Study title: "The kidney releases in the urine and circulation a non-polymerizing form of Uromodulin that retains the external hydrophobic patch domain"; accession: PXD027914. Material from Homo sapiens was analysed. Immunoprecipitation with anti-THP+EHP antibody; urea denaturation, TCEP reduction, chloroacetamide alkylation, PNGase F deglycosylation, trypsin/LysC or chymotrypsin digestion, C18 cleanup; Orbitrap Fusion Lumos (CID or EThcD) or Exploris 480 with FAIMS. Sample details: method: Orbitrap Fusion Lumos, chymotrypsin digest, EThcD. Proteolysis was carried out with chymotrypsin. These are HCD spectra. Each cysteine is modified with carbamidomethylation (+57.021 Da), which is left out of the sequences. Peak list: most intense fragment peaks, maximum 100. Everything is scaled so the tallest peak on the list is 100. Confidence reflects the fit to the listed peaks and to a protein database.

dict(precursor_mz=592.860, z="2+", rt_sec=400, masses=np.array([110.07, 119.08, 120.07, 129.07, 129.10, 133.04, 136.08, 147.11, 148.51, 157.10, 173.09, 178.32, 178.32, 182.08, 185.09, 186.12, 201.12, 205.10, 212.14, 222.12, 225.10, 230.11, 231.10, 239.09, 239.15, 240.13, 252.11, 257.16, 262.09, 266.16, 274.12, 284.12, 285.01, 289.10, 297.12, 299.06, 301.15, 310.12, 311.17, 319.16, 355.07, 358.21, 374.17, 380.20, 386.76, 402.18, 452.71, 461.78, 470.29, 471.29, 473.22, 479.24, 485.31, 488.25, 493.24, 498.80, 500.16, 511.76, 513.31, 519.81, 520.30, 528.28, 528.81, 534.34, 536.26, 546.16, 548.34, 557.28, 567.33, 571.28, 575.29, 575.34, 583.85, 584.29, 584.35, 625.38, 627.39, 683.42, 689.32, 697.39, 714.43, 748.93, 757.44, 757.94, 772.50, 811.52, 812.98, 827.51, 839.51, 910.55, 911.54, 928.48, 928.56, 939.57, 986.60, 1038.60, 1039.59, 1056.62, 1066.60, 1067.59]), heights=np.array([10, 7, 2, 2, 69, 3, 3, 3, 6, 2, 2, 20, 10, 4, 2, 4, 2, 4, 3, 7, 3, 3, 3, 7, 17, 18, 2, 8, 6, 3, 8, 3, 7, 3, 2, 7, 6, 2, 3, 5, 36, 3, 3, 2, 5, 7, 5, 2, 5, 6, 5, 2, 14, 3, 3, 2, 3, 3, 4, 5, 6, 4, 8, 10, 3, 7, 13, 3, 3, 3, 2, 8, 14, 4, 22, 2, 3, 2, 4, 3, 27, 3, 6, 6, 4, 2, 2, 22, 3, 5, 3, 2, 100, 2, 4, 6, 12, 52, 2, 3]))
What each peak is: 928.56 -> y9, 129.10 -> int. GV-CO, 1056.62 -> y10, 714.43 -> b6, 827.51 -> y8, 584.35 -> p-NH3++, 240.13 -> b2-NH3, 239.15 -> b2-H2O, 583.85 -> p-H2O++, 548.34 -> b10++, 1039.59 -> y10-NH3, 257.16 -> b2, 528.81 -> y10++, 520.30 -> y10-NH3++, 471.29 -> b4, 1038.60 -> y10-H2O, 910.55 -> y9-H2O, 519.81 -> y10-H2O++, 470.29 -> b8++, 186.12 -> int. KG, 697.39 -> b6-NH3, 358.21 -> b3, 230.11 -> int. QT, 627.39 -> y6, 911.54 -> y9-NH3, 201.12 -> int. IS, 157.10 -> int. GV, 498.80 -> b9++, 939.57 -> b8, 461.78 -> b8-NH3++
Best hit: KQTISRPKGVA (high)
Mods: none
Elemental formula: C51H93N17O15
Calculated mass: 1183.7037 Da
Matched intensity: 56%
Bond coverage: 9 of 10
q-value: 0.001
Precursor neutral mass: 1183.705 Da
Order taken from the database: P7-K8